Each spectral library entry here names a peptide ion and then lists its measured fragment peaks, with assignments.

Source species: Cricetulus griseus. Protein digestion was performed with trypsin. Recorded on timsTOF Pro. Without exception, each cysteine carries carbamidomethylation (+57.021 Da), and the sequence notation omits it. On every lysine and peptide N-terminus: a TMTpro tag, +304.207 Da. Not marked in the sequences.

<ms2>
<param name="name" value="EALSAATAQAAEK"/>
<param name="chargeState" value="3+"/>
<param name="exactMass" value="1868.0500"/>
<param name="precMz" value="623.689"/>
<productMz>110.062 121.078 136.075 138.103 145.096 154.098 155.082 159.078 172.110 183.096 226.120 230.171 231.102 239.149 251.206 255.250 257.256 259.127 261.268 263.276 265.130 265.283 285.157 293.129 305.215 345.208 349.227 353.215 353.708 369.182 399.200 434.256 451.318 477.298 487.282 504.292 505.294 562.351 580.362 590.382 618.378 651.396 661.415 676.421 686.399 687.399 705.409 722.437 730.454 748.474 758.437 776.444 813.550 833.469 847.486 850.496 912.514 921.539 930.523 948.537 974.559 1086.536 1093.566 1247.683</productMz>
<rel>7 3 6 4 17 3 18 6 3 10 3 4 6 7 88 80 100 3 95 100 3 83 5 4 4 9 5 3 3 2 3 14 17 5 3 4 32 6 14 5 42 28 3 2 3 50 60 19 5 4 14 45 2 2 18 10 3 3 12 11 3 3 2 2</rel>
<label>"" "" "" "" "" "" "" "" "" "" "" "" "" "" "" "" "" "" "" "" "" "" "" "" "tag ion" "" "" "" "" "" "" "b1" "y1" "a2" "b2-H2O" "" "b2" "y2-H2O" "y2" "a3" "b3" "y3" "" "" "" "b4-H2O" "b4" "y4" "" "" "b5-H2O" "b5" "" "y5-NH3" "b6" "y5" "" "y6" "b7-H2O" "b7" "" "" "" ""</label>
</ms2>
Confidence: 0.99